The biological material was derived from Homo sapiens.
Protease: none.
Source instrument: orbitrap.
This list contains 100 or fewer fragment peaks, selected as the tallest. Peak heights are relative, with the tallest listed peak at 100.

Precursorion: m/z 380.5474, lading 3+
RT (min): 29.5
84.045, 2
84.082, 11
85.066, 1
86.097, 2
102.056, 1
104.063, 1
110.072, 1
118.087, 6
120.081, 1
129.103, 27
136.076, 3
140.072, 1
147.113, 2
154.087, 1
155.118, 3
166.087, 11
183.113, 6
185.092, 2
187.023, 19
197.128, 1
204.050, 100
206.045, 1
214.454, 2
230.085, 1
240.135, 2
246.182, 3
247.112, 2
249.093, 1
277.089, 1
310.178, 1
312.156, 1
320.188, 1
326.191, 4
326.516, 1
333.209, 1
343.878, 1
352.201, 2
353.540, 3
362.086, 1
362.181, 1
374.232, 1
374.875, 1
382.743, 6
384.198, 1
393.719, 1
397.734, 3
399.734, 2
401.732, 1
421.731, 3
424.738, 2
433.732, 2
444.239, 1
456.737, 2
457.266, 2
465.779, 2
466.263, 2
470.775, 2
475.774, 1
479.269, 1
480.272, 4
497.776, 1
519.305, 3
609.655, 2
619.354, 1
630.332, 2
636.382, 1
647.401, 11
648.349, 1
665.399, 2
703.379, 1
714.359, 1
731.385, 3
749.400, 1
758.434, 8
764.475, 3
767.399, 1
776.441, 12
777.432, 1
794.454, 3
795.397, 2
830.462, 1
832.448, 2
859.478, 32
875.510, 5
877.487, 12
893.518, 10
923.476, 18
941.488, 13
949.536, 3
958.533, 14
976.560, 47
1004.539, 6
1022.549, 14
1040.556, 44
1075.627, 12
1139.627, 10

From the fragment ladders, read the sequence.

The precursor has m/z 380.5474 and charge 3+, which gives a neutral mass of 1138.620 Da.

From a start of water plus a proton (19.018), the y ions read from the C-terminal end:
y1 118.087: +99.069 = V
y2 246.182: +128.095 = K
y4 480.272: +234.090 = possibly A + Y, or F + S (order not shown)
y5 636.382: +156.110 = R
y6 764.475: +128.093 = K
y7 893.518: +129.043 = E
y8 1040.556: +147.038 = M(+15.99)
Subtracting the last y ion from MH+: 99.07 = V

Start at 1.007 (a proton) and follow the b series from the N-terminus:
b2 247.112: +246.105 = possibly M(+15.99) + V (order not shown)
b ion 1022.549: +775.437 = a gap, left open
Delta mass, final b ion to full peptide (MH+ minus water): 99.07 = V

From these steps alone: VM(ox)EKR(234.090 Da)KV.

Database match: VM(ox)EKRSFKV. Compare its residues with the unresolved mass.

The gap of 234.090 is SF, calculated 234.100.
The peptide's calculated mass is 1138.617 Da.

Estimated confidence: very high, 99%
Ions assigned: 84.05 imm E-H2O, 84.08 imm K-NH3, 102.06 imm E, 118.09 y1+, 120.08 imm F, 183.11 b2-CH4SO+, 197.13 y3++, 246.18 y2+, 247.11 b2+, 310.18 y5-NH3++, 312.16 b3-CH4SO+, 374.23 y6-NH3++, 374.88 precursor-NH3+++, 382.74 y6++, 480.27 y4+, 619.35 y5-NH3+, 636.38 y5+, 764.48 y6+, 875.51 y7-H2O+, 893.52 y7+, 976.56 y8-CH4SO+, 1004.54 b8-H2O+, 1022.55 b8+, 1040.56 y8+, 1139.63 precursor+